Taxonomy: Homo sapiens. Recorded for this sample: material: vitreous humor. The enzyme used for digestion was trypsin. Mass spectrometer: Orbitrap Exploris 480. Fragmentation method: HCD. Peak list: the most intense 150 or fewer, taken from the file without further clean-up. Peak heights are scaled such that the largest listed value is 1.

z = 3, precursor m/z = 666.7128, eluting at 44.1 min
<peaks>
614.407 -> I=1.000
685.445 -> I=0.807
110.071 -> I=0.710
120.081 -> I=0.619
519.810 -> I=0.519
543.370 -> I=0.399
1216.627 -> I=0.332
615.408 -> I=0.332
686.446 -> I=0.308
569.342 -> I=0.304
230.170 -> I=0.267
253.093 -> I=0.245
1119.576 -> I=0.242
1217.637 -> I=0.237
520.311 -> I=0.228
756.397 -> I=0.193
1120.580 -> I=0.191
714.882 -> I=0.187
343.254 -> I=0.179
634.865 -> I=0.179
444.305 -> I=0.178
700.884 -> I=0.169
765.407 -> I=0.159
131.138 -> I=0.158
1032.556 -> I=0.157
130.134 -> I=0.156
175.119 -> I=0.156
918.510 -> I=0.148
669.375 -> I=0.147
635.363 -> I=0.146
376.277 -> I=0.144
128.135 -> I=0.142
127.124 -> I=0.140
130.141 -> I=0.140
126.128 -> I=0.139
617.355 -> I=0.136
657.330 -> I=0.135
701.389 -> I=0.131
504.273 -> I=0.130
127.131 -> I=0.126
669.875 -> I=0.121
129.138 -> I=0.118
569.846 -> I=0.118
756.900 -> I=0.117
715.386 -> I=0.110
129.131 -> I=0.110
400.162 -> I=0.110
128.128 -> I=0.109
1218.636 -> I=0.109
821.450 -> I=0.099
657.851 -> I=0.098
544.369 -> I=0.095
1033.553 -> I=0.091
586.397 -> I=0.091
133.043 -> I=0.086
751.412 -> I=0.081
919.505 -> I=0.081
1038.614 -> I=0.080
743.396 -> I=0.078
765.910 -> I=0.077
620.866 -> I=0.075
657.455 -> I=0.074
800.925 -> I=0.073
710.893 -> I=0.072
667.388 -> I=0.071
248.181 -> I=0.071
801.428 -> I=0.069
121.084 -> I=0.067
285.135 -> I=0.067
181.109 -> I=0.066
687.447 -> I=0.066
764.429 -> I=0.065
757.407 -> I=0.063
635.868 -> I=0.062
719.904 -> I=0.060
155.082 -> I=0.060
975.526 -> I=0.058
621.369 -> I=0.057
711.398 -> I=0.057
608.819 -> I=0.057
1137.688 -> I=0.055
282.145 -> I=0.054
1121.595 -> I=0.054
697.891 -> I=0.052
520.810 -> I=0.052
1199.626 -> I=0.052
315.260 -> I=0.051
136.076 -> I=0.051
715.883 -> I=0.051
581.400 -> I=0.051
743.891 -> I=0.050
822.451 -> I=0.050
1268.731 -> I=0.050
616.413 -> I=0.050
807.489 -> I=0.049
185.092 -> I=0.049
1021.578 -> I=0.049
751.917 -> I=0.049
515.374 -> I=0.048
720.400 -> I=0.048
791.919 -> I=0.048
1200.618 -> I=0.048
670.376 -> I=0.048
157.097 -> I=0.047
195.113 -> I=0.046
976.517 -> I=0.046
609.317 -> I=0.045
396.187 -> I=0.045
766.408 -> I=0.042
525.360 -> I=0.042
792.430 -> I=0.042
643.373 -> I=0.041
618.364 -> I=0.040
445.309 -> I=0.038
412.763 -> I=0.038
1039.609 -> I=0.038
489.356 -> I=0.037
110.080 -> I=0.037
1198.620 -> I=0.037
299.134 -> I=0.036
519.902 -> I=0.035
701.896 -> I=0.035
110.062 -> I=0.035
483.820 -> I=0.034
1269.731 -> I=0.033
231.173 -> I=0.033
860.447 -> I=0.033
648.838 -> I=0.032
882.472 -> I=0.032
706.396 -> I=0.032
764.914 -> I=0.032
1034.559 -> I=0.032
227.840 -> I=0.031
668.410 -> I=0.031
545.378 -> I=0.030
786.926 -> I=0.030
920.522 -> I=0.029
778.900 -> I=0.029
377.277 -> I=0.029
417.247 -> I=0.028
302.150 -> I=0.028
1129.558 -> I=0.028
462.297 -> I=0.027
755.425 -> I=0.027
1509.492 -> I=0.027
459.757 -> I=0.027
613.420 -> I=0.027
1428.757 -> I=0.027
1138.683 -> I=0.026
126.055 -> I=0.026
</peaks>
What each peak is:
175.119	y1 +R
417.247	y3 +IE
504.273	y4 +S
617.355	y5 +L
764.429	y6 +F
821.450	y7 +G
918.510	y8 +P
459.757	y8^2+
975.526	y9 +G
1032.556	y10 +G
1119.576	y11 +S
1216.627	y12 +P
608.819	y12^2+
343.254	b1 +[+229.1629]-L
444.305	b2 +T
543.370	b3 +V
614.407	b4 +A
685.445	b5 +A
1198.620	y12-H2O
648.838	y13-NH3^2+
525.360	b3-H2O
315.260	a1
515.374	a3
155.082	internal-GP
157.097	internal-PS-CO
185.092	internal-PS
195.113	internal-PP
282.145	internal-PPS
299.134	internal-PSGG
302.150	internal-PGF
396.187	internal-PPSGG
120.081	F immonium
230.170	whole tag
126.128	tag reporter
127.124	tag reporter
127.131	tag reporter
128.128	tag reporter
128.135	tag reporter
129.131	tag reporter
129.138	tag reporter
130.134	tag reporter
130.141	tag reporter
131.138	tag reporter
121.084	F immonium isotope
231.173	whole tag isotope
445.309	b2 isotope
544.369	b3 isotope
609.317	y12^2+ isotope
615.408	b4 isotope
616.413	b4 2nd isotope
618.364	y5 isotope
686.446	b5 isotope
687.447	b5 2nd isotope
822.451	y7 isotope
919.505	y8 isotope
1033.553	y10 isotope
1034.559	y10 2nd isotope
1120.580	y11 isotope
1199.626	y12-H2O isotope
1217.637	y12 isotope
1218.636	y12 2nd isotope
Match: [+229.1629]-LTVAAPPSGGPGFLSIER (99%)
Calculated mass: 1997.1149 Da | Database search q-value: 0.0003 | Precursor neutral mass: 1997.117 Da | Residues the ladder does not order: I16-E17